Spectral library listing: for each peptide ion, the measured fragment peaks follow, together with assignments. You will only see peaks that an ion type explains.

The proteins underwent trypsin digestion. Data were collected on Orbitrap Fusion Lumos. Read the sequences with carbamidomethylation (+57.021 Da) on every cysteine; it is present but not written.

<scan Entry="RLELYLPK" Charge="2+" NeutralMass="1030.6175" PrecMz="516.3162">
<mzs>101.107 129.102 130.086 136.076 147.113 226.155 227.138 244.165 357.249 399.235 484.323 495.288 512.318 647.386 658.355 675.381 760.470 771.437 788.465 1031.622</mzs>
<intensities>2 13 2 10 12 18 2 78 4 4 1 2 16 11 4 58 73 3 100 83</intensities>
<ann>"K immonium" "y1-H2O" "y1-NH3" "Y immonium" "y1" "y2-H2O" "y2-NH3" "y2" "y3" "b3" "a4" "b4-NH3" "b4" "a5" "b5-NH3" "b5" "a6" "b6-NH3" "b6" "prec"</ann>
</scan>
Assignment confidence: 99%

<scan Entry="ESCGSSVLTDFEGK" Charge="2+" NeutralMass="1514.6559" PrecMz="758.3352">
<mzs>120.080 129.102 133.043 147.113 189.087 199.071 204.134 215.139 217.082 218.060 248.070 287.081 305.091 315.165 333.176 359.101 416.123 480.245 493.191 503.154 595.272 678.315 696.318 791.399 809.402 908.471 995.500 1082.538 1139.556</mzs>
<intensities>9 43 62 7 10 11 42 7 8 12 8 9 18 22 23 42 29 55 9 12 38 8 73 7 100 40 52 27 46</intensities>
<ann>"F immonium" "y1-H2O" "C(cam) immonium" "y1" "a2" "b2-H2O" "y2" "internal LT" "b2" "internal CG" "internal SC" "internal SCG-H2O" "internal SCG" "y3-H2O" "y3" "b3-H2O" "b4-H2O" "y4" "internal TDFE" "b5-H2O" "y5" "y6-H2O" "y6" "y7-H2O" "y7" "y8" "y9" "y10" "y11"</ann>
</scan>
Assignment confidence: 99%

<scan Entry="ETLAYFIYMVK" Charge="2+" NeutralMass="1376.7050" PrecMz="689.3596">
<mzs>102.055 120.080 129.102 130.086 136.076 147.113 157.133 185.128 187.145 197.128 203.102 207.112 213.086 215.140 228.169 231.096 233.165 235.107 246.181 261.160 277.154 283.144 295.111 311.139 326.170 344.182 377.222 382.178 394.179 397.206 408.195 424.223 540.281 560.274 653.369 800.436 963.495 1034.537 1147.618</mzs>
<intensities>10 14 11 16 39 33 12 9 16 10 29 11 74 7 7 37 9 8 24 18 15 17 20 22 89 18 40 19 11 43 8 58 70 24 32 93 100 82 17</intensities>
<ann>"a1" "F immonium" "y1-H2O" "y1-NH3" "Y immonium" "y1" "internal LA-CO" "internal LA" "internal TL-CO" "internal TL-H2O" "a2" "internal AY-CO" "b2-H2O" "internal TL" "y2-H2O" "b2" "internal FI-CO" "internal AY" "y2" "internal FI" "internal IY" "internal YF-CO" "internal YM" "internal YF" "b3-H2O" "b3" "y3" "internal AYF" "internal YMV" "b4-H2O" "internal IYM" "internal YFI" "y4" "b5-H2O" "y5" "y6" "y7" "y8" "y9"</ann>
</scan>
Assignment confidence: 99%